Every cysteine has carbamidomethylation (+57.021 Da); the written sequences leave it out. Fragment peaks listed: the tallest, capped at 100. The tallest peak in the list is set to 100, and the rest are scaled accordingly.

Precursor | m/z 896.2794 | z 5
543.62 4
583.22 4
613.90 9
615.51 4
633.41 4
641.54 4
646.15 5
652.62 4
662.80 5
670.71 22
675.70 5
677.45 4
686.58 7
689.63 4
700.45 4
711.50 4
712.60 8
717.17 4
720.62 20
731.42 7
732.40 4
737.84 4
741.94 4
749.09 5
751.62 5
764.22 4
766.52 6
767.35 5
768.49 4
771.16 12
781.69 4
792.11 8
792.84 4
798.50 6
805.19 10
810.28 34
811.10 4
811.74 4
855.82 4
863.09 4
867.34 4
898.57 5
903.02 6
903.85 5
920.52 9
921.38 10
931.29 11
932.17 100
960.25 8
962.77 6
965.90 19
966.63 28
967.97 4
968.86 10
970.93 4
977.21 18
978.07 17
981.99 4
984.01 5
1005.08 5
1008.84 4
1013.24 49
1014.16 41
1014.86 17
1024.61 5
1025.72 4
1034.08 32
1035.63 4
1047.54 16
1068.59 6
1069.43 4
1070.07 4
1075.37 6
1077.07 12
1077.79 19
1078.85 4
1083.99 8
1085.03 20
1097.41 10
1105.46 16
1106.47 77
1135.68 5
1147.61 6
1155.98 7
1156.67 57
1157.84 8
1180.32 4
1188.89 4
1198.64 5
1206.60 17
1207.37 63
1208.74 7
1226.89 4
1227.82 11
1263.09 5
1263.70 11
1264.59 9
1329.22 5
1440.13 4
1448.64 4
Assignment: DKVEKVVVSNKIVGSPCLLTTGQYGWSANMERIMKAQALR
Estimated confidence: very likely, 90%
Modifications: only the fixed ones
Monoisotopic mass: 4476.3444 Da
Precursor mass error: +3.6 ppm
Matched intensity: 27%
Backbone bonds with an ion: 12 of 39
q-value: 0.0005
Residues whose order the peaks leave open: D1-V7, V8-K11, V13-S15, P16-C17, Y24-W26, S27-R40
Ions assigned:
810.28 y14^2+
1013.24 y17^2+ +YGW
1077.07 y18^2+ +Q
1105.46 y19^2+ +G
771.16 y20^3+ +T
1206.60 y21^2+ +T
965.90 y25^3+
798.50 b7
613.90 b11^2+
670.71 b12^2+ +I
792.11 b15^2+ +VGS
920.52 b17^2+ +PC
977.21 b18^2+ +L
1034.08 b19^2+ +L
1083.99 b20^2+ +T
966.63 b9-H2O
1208.74 b11-H2O

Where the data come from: Sample source (organism): Schizosaccharomyces pombe OY26. Recorded for this sample: strain: oy26; material: whole cell lysate; extract: in-gel digest with AspN. Protease for the digest: Asp-N. The measurements used LTQ Orbitrap Elite as the mass spectrometer and CID for fragmentation. Fragments were measured at unit resolution, so match them within 0.5 m/z.